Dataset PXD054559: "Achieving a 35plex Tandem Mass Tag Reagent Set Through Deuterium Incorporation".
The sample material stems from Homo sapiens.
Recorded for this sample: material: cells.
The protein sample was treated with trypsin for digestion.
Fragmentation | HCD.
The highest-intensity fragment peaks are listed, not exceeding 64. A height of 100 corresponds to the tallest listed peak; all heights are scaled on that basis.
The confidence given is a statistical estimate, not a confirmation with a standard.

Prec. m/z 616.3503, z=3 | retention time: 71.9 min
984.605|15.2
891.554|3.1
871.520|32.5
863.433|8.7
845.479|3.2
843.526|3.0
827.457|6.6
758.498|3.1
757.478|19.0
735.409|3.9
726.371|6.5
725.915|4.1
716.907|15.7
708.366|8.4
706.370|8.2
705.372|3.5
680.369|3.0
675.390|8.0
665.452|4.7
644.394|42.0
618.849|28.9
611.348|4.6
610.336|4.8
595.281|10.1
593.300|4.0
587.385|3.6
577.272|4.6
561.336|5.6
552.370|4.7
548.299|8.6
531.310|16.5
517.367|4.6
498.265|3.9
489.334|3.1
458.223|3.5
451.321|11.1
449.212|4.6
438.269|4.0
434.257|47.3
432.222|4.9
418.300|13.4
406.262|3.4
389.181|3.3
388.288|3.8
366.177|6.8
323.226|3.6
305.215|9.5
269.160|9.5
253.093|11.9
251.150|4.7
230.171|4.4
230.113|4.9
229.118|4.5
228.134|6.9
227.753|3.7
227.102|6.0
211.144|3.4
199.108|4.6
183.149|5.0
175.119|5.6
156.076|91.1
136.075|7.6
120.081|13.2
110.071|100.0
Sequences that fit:
#1 (+304.21)-EPILNIHDLTQIH | 99%
PTMs: a TMTpro tag on the N-terminus
Formula: C77[13C]7H136N20[15N]2O24
Calculated monoisotopic mass: 1846.0273 Da
Precursor error: +0.9 ppm
Share of listed intensity explained: 76%
Bonds covered: 12 of 12
From protein: Proteasome activator complex subunit 3 (PSME3, P61289)
Position in protein: 47-59
Organism: Homo sapiens
Order taken from the database: none
Interpreted peaks: 110.071 is Imm-H, 156.076 is y1, 434.257 is b1, 644.394 is b3, 871.520 is b5, 618.849 is b8^2, 757.478 is b4, 531.310 is b2, 716.907 is b10-H2O^2, 984.605 is b6, 253.093 is int HD, 305.215 is intact tag, 269.160 is y2, 863.433 is y7, 708.366 is y6-H2O, 675.390 is b9^2, 228.134 is int LN, 366.177 is int IHD, 726.371 is y6, 561.336 is b7^2, 183.149 is int PI-CO, 432.222 is y7^2, 230.113 is int TQ, 251.150 is y2-H2O, 611.348 is y5, 229.118 is int DL, 725.915 is b10^2, 438.269 is int PILN, 498.265 is y4, 458.223 is int DLTQ, 211.144 is int PI, 406.262 is a1, 843.526 is a5